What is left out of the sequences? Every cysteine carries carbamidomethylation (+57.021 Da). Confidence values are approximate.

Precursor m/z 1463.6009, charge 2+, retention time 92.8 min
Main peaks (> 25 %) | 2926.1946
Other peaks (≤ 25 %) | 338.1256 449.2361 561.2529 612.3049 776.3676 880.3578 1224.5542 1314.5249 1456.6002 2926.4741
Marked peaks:
- 449.2361: b4
- 561.2529: y5
- 612.3049: b5
- 880.3578: y8
- 1314.5249: y12
- 2926.1946: parent
Likeliest peptide: LTYAYYFGGDAGDAFDGFDFGDDPSDK
ID confidence: 0.60
Alternatives: something else, 0.40
Measured neutral mass: 2925.187 Da

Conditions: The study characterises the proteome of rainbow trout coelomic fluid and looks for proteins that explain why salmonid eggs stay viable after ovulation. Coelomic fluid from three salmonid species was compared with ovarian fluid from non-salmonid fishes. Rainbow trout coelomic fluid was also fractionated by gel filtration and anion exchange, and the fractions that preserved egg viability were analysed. Proteins were proteolysed with trypsin. Instrument for these spectra: timsTOF Pro.